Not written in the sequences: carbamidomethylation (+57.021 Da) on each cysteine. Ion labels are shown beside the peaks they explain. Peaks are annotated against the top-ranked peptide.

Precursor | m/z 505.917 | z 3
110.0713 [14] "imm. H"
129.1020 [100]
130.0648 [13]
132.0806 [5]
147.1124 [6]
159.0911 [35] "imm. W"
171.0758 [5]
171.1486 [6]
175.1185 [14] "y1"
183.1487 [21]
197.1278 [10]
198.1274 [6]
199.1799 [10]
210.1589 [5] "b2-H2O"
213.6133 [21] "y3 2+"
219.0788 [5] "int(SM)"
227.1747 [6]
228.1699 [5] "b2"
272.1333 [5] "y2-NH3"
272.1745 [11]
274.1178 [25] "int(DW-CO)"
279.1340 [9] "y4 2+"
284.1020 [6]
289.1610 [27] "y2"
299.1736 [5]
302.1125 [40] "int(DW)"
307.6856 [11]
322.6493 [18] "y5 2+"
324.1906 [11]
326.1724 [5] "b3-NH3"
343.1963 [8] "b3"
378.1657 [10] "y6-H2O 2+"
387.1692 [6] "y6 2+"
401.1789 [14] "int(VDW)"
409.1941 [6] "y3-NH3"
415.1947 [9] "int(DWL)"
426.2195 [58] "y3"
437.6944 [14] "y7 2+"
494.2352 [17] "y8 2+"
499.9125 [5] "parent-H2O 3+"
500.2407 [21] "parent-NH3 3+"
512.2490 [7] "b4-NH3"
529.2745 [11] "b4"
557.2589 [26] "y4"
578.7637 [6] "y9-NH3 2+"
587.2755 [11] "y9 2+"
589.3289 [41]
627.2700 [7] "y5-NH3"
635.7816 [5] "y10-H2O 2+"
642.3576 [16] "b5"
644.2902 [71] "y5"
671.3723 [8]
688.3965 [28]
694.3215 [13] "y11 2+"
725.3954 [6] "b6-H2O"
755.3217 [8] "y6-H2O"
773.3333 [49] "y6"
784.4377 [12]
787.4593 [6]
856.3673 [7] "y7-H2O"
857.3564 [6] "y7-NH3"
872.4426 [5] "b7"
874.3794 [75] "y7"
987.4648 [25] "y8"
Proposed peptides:
1) KVDWLTESMHNR [0.99]
Calculated mass: 1514.7300 Da; Bond coverage: 11 of 11; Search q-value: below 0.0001; Protein: Eukaryotic initiation factor 4A (NEZAVI_LOCUS6332, A0A9P0H688); Position in protein: 300-311

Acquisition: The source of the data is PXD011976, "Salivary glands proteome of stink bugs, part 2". In terms of species, the sample is from Nezara viridula. The sample: material: salivary glands; sex and stage: mature female; extract: soluble protein extract, trypsin digest. The protease used was trypsin. What were the spectra measured on? Q Exactive Plus.